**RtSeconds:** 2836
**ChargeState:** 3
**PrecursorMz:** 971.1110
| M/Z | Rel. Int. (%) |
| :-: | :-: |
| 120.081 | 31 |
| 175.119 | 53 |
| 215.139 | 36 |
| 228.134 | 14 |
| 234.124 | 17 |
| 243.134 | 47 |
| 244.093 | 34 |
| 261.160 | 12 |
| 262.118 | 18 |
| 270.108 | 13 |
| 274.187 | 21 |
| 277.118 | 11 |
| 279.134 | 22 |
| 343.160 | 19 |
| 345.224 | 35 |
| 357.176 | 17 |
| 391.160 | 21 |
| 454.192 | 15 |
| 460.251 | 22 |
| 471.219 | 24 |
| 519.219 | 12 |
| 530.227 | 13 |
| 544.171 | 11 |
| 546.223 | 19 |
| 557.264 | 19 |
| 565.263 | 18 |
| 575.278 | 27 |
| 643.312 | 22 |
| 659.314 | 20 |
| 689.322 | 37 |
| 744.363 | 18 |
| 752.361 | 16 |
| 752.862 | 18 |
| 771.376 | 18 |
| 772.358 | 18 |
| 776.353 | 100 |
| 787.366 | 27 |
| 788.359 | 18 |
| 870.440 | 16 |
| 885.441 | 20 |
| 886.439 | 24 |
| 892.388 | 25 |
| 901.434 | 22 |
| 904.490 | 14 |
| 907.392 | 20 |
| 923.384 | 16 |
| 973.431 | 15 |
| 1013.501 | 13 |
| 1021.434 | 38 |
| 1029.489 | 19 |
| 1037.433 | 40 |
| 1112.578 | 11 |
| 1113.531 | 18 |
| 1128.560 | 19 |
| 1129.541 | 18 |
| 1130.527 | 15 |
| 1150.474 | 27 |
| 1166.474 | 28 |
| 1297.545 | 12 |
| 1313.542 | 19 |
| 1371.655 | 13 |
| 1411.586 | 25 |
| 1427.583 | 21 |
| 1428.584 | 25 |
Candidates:
* IEPGDM[+31.9898]LLQVNEINFENM[+15.9949]SNDDAVR, probability 85%
Modifications: dioxidation on M6 and oxidation on M18; Calculated mass: 2910.3012 Da; Error: +3.4 ppm; Cleavages seen: 17 of 24; Residues whose order the peaks leave open: I1-E2, P3-L8, N11-E12
Identified fragments: 175.119 y1 | 274.187 y2 | 345.224 y3 | 460.251 y4 | 575.278 y5 | 689.322 y6 | 776.353 y7 | 923.384 y8 | 1037.433 y9 | 519.219 y9++ | 1166.474 y10 | 1313.542 y11 | 1427.583 y12 | 892.388 y15++ | 243.134 b2 | 901.434 b8 | 1029.489 b9 | 1128.560 b10 | 1371.655 b12 | 557.264 y5-H2O | 279.134 y5-H2O++ | 973.431 y9-CH4SO | 215.139 a2 | 228.134 QV internal | 234.124 NF-CO internal | 244.093 NE internal | 262.118 NF internal | 270.108 PGD internal | 277.118 FE internal | 343.160 VNE internal | 357.176 NEI internal | 391.160 NFE internal | 471.219 QVNE internal | 546.223 PGDM[+31.9898]L internal | 120.081 Imm-F | 1428.584 y12 13C

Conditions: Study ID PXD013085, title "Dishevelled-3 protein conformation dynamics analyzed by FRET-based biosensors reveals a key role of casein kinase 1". Origin (species): Homo sapiens. Conditions of this sample: strain: HEK293; material: immunoprecipitated FLAG-DVL3 gel band from cells; genotype: FLAG-DVL3 overexpression; extract: TiO2 phosphopeptide enrichment; method: nanoLC-MS/MS DDA HCD, 65 min gradient. Enzyme: trypsin. The peptide ions were fragmented by HCD.